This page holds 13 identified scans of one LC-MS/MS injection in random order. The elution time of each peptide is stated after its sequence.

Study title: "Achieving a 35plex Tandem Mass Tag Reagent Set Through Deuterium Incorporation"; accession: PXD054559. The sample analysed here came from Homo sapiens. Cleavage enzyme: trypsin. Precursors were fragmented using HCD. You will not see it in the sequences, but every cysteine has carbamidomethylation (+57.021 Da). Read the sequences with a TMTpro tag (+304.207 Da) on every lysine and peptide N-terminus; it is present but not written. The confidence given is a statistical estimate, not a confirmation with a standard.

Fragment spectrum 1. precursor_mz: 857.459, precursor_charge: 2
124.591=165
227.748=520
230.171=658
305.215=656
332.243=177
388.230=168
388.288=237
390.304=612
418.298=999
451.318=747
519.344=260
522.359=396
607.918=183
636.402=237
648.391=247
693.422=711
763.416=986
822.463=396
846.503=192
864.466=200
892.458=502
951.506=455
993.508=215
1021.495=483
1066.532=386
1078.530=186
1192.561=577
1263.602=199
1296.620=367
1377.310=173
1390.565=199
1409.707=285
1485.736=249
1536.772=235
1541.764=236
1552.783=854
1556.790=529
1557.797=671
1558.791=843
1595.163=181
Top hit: LTEDEEGNAK
Match probability: 99%
Fragment assignments: 305.22 (tag ion) | 390.30 (a1) | 418.30 (b1) | 451.32 (y1) | 519.34 (b2) | 522.36 (y2) | 636.40 (y3) | 648.39 (b3) | 693.42 (y4) | 763.42 (b4) | 822.46 (y5) | 864.47 (a5) | 892.46 (b5) | 951.51 (y6) | 993.51 (a6) | 1021.50 (b6) | 1066.53 (y7) | 1078.53 (b7) | 1192.56 (b8) | 1263.60 (b9) | 1296.62 (y9)
Eluted at 22.7 min

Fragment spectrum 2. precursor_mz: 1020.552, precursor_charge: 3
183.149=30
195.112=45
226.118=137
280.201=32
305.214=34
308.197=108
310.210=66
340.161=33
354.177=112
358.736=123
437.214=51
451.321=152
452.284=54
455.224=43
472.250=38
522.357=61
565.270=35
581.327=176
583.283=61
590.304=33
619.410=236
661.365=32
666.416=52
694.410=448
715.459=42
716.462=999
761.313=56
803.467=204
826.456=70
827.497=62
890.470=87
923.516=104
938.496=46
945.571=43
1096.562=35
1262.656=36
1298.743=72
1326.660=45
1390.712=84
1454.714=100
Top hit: FELPM[Oxidation]GTTEQPPLPQQTQPPAK
Match probability: 99%
Fragment assignments: 195.11 (internal PP) | 226.12 (internal QP) | 305.21 (tag ion) | 308.20 (internal PPL) | 310.21 (y3^2) | 354.18 (internal PQQ) | 358.74 (y4^2) | 451.32 (y1) | 452.28 (b1) | 455.22 (internal PQQT) | 522.36 (y2) | 581.33 (b2) | 583.28 (internal PQQTQ) | 619.41 (y3) | 661.37 (internal PPLPQQ) | 666.42 (a3) | 694.41 (b3) | 716.46 (y4) | 803.47 (y12^2) | 827.50 (y5-NH3) | 938.50 (b5) | 945.57 (y6) | 1096.56 (b7) | 1262.66 (b9-CH4SO) | 1298.74 (y9) | 1326.66 (b9) | 1390.71 (b10-CH4SO) | 1454.71 (b10)
Eluted at 69.0 min

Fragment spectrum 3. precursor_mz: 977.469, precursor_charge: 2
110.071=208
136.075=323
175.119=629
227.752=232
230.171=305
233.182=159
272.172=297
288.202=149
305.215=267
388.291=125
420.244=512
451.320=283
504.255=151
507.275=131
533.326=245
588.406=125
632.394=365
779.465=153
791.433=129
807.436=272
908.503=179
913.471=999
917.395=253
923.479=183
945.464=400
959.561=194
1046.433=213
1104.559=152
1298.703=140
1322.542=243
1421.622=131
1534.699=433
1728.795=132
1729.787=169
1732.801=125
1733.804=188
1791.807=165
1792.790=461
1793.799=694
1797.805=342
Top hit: DLVFEEACGYYQR
Match probability: 99%
Fragment assignments: 136.08 (immonium Y) | 175.12 (y1) | 305.22 (tag ion) | 420.24 (b1) | 533.33 (b2) | 632.39 (b3) | 779.47 (b4) | 908.50 (b5) | 917.40 (y7) | 1046.43 (y8) | 1322.54 (y10) | 1421.62 (y11) | 1534.70 (y12)
Eluted at 59.9 min

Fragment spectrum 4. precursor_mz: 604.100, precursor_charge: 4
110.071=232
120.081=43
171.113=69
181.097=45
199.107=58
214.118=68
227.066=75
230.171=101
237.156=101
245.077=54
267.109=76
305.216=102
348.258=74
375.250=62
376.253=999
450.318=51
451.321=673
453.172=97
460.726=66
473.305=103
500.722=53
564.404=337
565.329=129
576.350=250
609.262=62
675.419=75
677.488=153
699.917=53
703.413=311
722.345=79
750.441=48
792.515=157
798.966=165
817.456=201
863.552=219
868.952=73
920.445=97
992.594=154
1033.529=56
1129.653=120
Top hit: APMVNPTLGVHEADLLK
Match probability: 99%
Fragment assignments: 110.07 (immonium H) | 171.11 (internal LG) | 181.10 (internal PT-H2O) | 199.11 (internal PT) | 214.12 (internal VN) | 267.11 (internal HE) | 305.22 (tag ion) | 348.26 (a1) | 376.25 (b1) | 451.32 (y1) | 453.17 (internal HEAD) | 473.31 (b2) | 564.40 (y2) | 565.33 (y7^2) | 576.35 (a3) | 675.42 (a4) | 677.49 (y3) | 699.92 (y10^2) | 703.41 (b4) | 750.44 (y11^2) | 792.52 (y4) | 798.97 (y12^2) | 817.46 (b5) | 863.55 (y5) | 868.95 (b14^2) | 992.59 (y6) | 1129.65 (y7)
Eluted at 73.2 min

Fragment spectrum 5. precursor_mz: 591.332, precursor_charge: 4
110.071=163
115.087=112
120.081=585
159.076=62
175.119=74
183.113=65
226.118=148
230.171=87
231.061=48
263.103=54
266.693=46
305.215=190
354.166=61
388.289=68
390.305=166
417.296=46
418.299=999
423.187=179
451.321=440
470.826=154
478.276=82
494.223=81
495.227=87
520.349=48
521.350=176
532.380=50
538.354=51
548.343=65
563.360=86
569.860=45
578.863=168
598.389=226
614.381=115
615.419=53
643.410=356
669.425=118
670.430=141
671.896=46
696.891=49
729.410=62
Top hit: LPQFDDDADTGKK
Match probability: 99%
Fragment assignments: 120.08 (immonium F) | 159.08 (internal TG) | 226.12 (internal PQ) | 231.06 (internal DD) | 263.10 (internal FD) | 305.22 (tag ion) | 390.31 (a1) | 418.30 (b1) | 451.32 (y1) | 470.83 (y3^2) | 521.35 (y4^2) | 569.86 (y5-H2O^2) | 578.86 (y5^2) | 614.38 (y6^2) | 615.42 (a3) | 643.41 (b3) | 671.90 (y7^2) | 729.41 (y8^2)
Eluted at 50.4 min

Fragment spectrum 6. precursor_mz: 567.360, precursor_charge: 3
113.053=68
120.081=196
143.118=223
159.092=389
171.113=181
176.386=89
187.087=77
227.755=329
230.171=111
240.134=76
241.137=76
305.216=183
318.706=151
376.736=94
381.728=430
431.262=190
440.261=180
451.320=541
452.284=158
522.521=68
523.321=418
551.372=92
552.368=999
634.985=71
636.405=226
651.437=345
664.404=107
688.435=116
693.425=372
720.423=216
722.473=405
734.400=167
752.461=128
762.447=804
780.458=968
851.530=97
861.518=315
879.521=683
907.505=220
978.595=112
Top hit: FALGSVVAVTK
Match probability: 99%
Fragment assignments: 120.08 (immonium F) | 143.12 (internal LG-CO) | 171.11 (internal LG) | 305.22 (tag ion) | 451.32 (y1) | 452.28 (b1) | 523.32 (b2) | 552.37 (y2) | 636.41 (b3) | 651.44 (y3) | 693.43 (b4) | 722.47 (y4) | 752.46 (a5) | 762.45 (b5-H2O) | 780.46 (b5) | 851.53 (a6) | 861.52 (b6-H2O) | 879.52 (b6) | 978.60 (b7)
Eluted at 79.9 min

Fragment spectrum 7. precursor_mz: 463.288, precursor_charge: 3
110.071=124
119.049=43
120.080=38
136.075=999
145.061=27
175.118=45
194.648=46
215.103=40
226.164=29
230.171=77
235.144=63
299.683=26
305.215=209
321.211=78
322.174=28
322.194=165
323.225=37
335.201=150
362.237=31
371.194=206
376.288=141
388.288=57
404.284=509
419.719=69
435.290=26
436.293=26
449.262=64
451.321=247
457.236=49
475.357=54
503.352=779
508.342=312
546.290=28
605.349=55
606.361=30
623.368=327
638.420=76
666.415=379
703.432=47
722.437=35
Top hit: VVYVDGK
Match probability: 98%
Fragment assignments: 136.08 (immonium Y) | 215.10 (internal VD) | 226.16 (y1^2) | 305.22 (tag ion) | 376.29 (a1) | 404.28 (b1) | 451.32 (y1) | 475.36 (a2) | 503.35 (b2) | 508.34 (y2) | 623.37 (y3) | 638.42 (a3) | 666.42 (b3) | 722.44 (y4)
Eluted at 39.1 min

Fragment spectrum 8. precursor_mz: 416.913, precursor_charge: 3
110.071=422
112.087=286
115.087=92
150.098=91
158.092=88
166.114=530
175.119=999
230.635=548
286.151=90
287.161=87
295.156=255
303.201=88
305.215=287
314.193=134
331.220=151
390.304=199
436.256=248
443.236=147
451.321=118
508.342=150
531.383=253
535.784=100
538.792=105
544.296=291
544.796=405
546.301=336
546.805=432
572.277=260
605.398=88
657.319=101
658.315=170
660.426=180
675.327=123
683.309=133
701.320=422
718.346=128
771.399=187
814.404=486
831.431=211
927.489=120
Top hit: LLEEERR
Match probability: 99%
Fragment assignments: 112.09 (immonium R-NH3) | 158.09 (y1-NH3) | 166.11 (y2^2) | 175.12 (y1) | 230.64 (y3^2) | 286.15 (y4-H2O^2) | 295.16 (y4^2) | 305.22 (tag ion) | 314.19 (y2-NH3) | 331.22 (y2) | 390.30 (a1) | 443.24 (y3-NH3) | 531.38 (b2) | 572.28 (y4-NH3) | 660.43 (b3) | 701.32 (y5-NH3) | 718.35 (y5) | 814.40 (y6-NH3) | 831.43 (y6)
Eluted at 18.2 min

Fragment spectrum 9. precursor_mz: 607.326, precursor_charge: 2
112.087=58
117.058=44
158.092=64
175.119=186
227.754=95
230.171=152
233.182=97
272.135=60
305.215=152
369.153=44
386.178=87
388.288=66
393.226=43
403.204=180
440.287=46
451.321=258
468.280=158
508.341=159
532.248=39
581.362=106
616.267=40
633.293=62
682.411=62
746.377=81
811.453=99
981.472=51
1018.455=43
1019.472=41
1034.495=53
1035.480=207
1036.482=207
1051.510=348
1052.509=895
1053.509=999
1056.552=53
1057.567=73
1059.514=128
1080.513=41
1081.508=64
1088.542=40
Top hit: YITENNR
Match probability: 99%
Fragment assignments: 112.09 (immonium R-NH3) | 158.09 (y1-NH3) | 175.12 (y1) | 272.14 (y2-NH3) | 305.22 (tag ion) | 386.18 (y3-NH3) | 403.20 (y3) | 440.29 (a1) | 468.28 (b1) | 532.25 (y4) | 581.36 (b2) | 616.27 (y5-NH3) | 633.29 (y5) | 682.41 (b3) | 746.38 (y6) | 811.45 (b4)
Eluted at 14.6 min

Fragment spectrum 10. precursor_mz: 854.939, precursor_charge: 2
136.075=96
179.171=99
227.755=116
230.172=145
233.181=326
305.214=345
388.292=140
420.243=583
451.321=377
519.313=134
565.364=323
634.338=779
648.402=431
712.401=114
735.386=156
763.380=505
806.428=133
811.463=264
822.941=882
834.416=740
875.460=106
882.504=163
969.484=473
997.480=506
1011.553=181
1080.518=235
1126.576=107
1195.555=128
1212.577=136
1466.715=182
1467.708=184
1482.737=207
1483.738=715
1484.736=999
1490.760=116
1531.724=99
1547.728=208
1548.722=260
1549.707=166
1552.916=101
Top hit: DVDEAYM[Oxidation]NK
Match probability: 99%
Fragment assignments: 136.08 (immonium Y) | 305.21 (tag ion) | 420.24 (b1) | 451.32 (y1) | 519.31 (b2) | 565.36 (y2) | 634.34 (b3) | 648.40 (y3-CH4SO) | 712.40 (y3) | 735.39 (a4) | 763.38 (b4) | 806.43 (a5) | 811.46 (y4-CH4SO) | 822.94 (precursor-CH4SO^2) | 834.42 (b5) | 875.46 (y4) | 882.50 (y5-CH4SO) | 969.48 (a6) | 997.48 (b6) | 1080.52 (b7-CH4SO) | 1126.58 (y7-CH4SO)
Eluted at 32.0 min

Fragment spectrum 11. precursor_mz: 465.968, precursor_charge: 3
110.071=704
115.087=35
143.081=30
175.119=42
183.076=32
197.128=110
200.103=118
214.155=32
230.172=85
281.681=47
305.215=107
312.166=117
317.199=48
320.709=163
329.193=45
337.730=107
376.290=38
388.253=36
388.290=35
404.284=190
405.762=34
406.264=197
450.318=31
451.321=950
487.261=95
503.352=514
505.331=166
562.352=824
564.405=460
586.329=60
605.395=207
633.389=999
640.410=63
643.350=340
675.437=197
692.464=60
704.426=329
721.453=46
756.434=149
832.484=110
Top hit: TVGAAQLK
Match probability: 90%
Fragment assignments: 115.09 (internal AA-CO) | 143.08 (internal AA) | 200.10 (internal AQ) | 305.22 (tag ion) | 406.26 (b1) | 451.32 (y1) | 505.33 (b2) | 562.35 (b3) | 564.41 (y2) | 605.40 (a4) | 633.39 (b4) | 675.44 (y3-NH3) | 692.46 (y3) | 704.43 (b5) | 832.48 (b6)
Likely interfering peptide: VVHLGVGTPGR (3+), giving 175.12 (y1) | 329.19 (y3) | 487.26 (y5) | 503.35 (b2) | 586.33 (y6) | 640.41 (b3) | 643.35 (y7) | 756.43 (y8)
Eluted at 31.3 min

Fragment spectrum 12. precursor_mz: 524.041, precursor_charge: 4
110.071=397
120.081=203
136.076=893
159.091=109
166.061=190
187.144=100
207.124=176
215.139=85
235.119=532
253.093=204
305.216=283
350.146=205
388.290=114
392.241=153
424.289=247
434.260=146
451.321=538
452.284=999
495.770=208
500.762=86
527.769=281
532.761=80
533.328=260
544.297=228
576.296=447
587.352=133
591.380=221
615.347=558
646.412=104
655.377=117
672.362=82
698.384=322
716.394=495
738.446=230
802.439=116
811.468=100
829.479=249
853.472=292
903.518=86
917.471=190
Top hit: FYTLIPHDFGM[Oxidation]K
Match probability: 99%
Fragment assignments: 110.07 (immonium H) | 120.08 (immonium F) | 136.08 (immonium Y) | 187.14 (internal TL-CO) | 207.12 (internal PH-CO) | 215.14 (internal TL) | 235.12 (internal PH) | 253.09 (internal HD) | 305.22 (tag ion) | 350.15 (internal PHD) | 424.29 (a1) | 451.32 (y1) | 452.28 (b1) | 495.77 (y6-CH4SO^2) | 527.77 (y6^2) | 544.30 (y7-CH4SO^2) | 576.30 (y7^2) | 587.35 (a2) | 591.38 (y3-CH4SO) | 615.35 (b2) | 655.38 (y3) | 698.38 (b3-H2O) | 716.39 (b3) | 738.45 (y4-CH4SO) | 802.44 (y4) | 811.47 (b4-H2O) | 829.48 (b4) | 853.47 (y5-CH4SO) | 917.47 (y5)
Eluted at 81.4 min

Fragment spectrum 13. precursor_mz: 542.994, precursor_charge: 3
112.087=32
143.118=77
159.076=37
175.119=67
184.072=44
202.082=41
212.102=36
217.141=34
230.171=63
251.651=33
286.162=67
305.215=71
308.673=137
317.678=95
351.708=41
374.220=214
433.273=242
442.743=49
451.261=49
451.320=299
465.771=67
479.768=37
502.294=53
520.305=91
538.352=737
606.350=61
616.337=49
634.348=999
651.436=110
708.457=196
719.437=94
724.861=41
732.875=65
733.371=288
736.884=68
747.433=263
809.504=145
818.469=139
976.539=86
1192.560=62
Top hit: QSNLATGLSK
Match probability: 99%
Fragment assignments: 159.08 (internal TG) | 184.07 (internal SN-H2O) | 202.08 (internal SN) | 305.22 (tag ion) | 433.27 (b1) | 451.32 (y1) | 502.29 (b2-H2O) | 520.31 (b2) | 538.35 (y2) | 606.35 (a3) | 616.34 (b3-H2O) | 634.35 (b3) | 651.44 (y3) | 708.46 (y4) | 719.44 (a4) | 747.43 (b4) | 809.50 (y5) | 818.47 (b5) | 976.54 (b7)
Eluted at 34.6 min